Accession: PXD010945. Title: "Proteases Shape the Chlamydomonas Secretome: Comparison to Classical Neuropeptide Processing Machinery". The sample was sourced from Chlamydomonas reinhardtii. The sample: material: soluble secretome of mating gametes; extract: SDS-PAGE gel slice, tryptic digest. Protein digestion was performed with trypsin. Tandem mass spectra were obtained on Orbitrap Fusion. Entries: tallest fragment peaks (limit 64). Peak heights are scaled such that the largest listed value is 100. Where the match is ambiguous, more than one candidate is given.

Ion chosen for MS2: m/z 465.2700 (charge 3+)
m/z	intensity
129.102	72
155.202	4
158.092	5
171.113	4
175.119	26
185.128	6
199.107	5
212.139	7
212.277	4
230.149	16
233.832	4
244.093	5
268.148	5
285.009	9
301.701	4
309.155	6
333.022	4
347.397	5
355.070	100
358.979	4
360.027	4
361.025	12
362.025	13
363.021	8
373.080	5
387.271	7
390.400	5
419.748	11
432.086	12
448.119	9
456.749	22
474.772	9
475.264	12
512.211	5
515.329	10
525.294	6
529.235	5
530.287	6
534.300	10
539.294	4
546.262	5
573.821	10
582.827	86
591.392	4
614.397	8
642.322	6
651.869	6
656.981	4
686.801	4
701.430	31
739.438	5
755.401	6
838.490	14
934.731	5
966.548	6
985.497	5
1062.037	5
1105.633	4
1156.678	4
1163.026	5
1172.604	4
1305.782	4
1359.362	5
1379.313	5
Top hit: TKPTQHSVQVLR
Probability correct: 0.99
Next best: none close
Modified residues: none
Formula: C60H104N20O18
Monoisotopic mass: 1392.7837 Da
Precursor error: +3.2 ppm
Bonds covered: 9 of 11
From protein: CTP synthase (CHLRE_09g406050v5, A0A2K3DF88)
Protein positions: 197-208
Organism: Chlamydomonas reinhardtii
Neutral mass: 1392.788 Da
Order not fixed by the main ion series: T1-K2, V10-L11
Annotated peaks:
ion	m/z
y10^2+	582.827
y6	701.430
y1	175.119
b2	230.149
y7	838.490
y8-NH3^2+	475.264
y7^2+	419.748
y10-H2O^2+	573.821
y9^2+	534.300
y4	515.329
y8-H2O^2+	474.772
y5	614.397
b2-H2O	212.139
y3	387.271
y8	966.548
y9-H2O^2+	525.294
y1-NH3	158.092